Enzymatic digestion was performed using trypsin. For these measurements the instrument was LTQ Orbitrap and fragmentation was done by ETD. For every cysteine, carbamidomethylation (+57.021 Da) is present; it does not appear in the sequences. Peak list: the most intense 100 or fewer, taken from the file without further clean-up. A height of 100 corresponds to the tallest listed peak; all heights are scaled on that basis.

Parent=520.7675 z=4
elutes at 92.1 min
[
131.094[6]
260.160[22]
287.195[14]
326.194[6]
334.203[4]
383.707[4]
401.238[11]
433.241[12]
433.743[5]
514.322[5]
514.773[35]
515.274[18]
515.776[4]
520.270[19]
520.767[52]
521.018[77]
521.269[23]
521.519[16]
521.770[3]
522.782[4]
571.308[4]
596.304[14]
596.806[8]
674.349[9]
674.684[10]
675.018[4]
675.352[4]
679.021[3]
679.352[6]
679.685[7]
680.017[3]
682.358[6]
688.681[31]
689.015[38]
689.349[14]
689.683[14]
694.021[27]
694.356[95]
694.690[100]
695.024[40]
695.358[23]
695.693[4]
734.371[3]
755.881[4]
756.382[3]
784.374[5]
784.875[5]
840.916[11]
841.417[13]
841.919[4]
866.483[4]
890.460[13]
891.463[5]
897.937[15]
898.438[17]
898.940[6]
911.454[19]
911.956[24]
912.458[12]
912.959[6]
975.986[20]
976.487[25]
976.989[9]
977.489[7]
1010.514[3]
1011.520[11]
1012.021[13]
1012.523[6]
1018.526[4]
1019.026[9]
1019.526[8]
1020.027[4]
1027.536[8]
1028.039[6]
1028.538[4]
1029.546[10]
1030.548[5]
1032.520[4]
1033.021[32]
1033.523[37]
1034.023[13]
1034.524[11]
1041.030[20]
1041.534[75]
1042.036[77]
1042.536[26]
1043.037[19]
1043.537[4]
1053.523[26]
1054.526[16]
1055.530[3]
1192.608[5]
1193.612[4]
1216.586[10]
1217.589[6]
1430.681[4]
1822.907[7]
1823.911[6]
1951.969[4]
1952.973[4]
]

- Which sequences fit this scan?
  IEDPVYGVYYVDHINRK
Confidence: 0.99

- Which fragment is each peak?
  131.094 z1, 260.160 c2, 287.195 z2, 326.194 z5²⁺, 383.707 z6²⁺, 401.238 z3, 433.241 z7²⁺, 433.743 z7²⁺ M+1, 514.322 z4, 514.773 z8²⁺, 515.274 z8²⁺ M+1, 515.776 z8²⁺ M+2, 520.767 prec⁴⁺, 521.018 prec⁴⁺ M+1, 521.269 prec⁴⁺ M+2, 521.519 prec⁴⁺ M+3, 571.308 c5, 596.304 z9²⁺, 596.806 z9²⁺ M+1, 674.349 z11²⁺, 694.021 prec³⁺, 734.371 c6, 755.881 z12²⁺, 756.382 z12²⁺ M+1, 784.374 c13²⁺, 784.875 c13²⁺ M+1, 840.916 c14²⁺, 841.417 c14²⁺ M+1, 841.919 c14²⁺ M+2, 866.483 z7+H, 890.460 c8, 891.463 c8 M+1, 897.937 c15²⁺, 898.438 c15²⁺ M+1, 898.940 c15²⁺ M+2, 911.454 z15²⁺, 911.956 z15²⁺ M+1, 912.458 z15²⁺ M+2, 912.959 z15²⁺ M+3, 975.986 c16²⁺, 976.487 c16²⁺ M+1, 976.989 c16²⁺ M+2, 977.489 c16²⁺ M+3, 1029.546 z8+H, 1030.548 z8+H M+1, 1053.523 c9, 1054.526 c9 M+1, 1055.530 c9 M+2, 1192.608 z9+H, 1193.612 z9+H M+1, 1216.586 c10, 1217.589 c10 M+1, 1430.681 c12, 1822.907 z15+H, 1823.911 z15+H M+1

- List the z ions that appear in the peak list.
  z1, z2, z3, z4, z5, z6, z7, z8, z9, z11, z12 and z15.

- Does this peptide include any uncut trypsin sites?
  1 missed, following R16.

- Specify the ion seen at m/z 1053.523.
  What appears at m/z 1053.523 is c9, namely the first 9 residues (IEDPVYGVY), charge 1+.

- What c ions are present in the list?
  c2, c5, c6, c8, c9, c10, c12, c13, c14, c15 and c16.